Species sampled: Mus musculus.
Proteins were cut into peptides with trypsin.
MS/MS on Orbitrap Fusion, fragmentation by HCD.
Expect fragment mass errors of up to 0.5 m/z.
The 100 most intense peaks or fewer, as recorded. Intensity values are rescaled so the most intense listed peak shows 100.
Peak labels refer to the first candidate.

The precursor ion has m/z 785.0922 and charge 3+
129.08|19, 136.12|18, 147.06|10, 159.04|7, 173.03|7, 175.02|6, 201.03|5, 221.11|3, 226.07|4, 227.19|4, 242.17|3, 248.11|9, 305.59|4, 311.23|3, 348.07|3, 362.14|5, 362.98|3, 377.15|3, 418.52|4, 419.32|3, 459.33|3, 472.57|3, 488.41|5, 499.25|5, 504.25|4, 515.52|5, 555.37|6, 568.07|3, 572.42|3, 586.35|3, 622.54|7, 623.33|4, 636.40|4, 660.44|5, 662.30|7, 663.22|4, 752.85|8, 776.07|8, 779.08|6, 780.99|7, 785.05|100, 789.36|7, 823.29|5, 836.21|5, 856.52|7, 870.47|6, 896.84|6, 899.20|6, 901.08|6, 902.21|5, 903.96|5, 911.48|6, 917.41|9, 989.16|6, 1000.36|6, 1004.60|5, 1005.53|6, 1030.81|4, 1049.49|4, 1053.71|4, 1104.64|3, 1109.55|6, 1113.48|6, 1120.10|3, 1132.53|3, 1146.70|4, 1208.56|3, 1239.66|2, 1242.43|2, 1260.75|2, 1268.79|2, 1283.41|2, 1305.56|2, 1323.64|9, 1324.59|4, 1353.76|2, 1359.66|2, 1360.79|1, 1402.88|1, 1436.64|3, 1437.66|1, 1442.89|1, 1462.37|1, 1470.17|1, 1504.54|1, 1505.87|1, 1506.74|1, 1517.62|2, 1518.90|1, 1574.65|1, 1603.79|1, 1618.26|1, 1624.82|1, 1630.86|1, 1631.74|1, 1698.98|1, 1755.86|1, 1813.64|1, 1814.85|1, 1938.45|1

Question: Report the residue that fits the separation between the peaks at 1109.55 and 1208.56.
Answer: The gap equals 99.01 and corresponds to valine (V), which has a residue mass of 99.07.

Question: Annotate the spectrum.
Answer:
129.08  y1-H2O
147.06  y1
173.03  b3^2+
248.11  y2
305.59  b5^2+
362.14  b6^2+
377.15  y3
459.33  y8^2+
555.37  b10^2+
622.54  y11^2+
660.44  y6
662.30  b12^2+
779.08  p-H2O^3+
789.36  y7
903.96  b16^2+
917.41  y8
989.16  b18^2+
1005.53  y18^2+
1053.71  b19^2+
1109.55  b10
1208.56  b11
1305.56  b12-H2O
1323.64  b12
1324.59  b12 M+1
1359.66  y12
1360.79  y12 M+1
1436.64  b13
1437.66  b13 M+1
1517.62  y14
1630.86  y15

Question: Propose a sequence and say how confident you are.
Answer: MRGHQLLSADVDIKELAVETK [firm]

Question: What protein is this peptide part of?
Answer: Vesicle-fusing ATPase (Nsf, P46460), residues 414 to 434.

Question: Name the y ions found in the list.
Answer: y1, y2, y3, y6, y7, y8, y11, y12, y14, y15 and y18.

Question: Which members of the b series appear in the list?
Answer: b3, b5, b6, b10, b11, b12, b13, b16, b18 and b19.

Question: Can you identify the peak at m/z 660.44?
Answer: The ion observed at m/z 660.44 is y6. It represents the last 6 residues (LAVETK), charge 1+.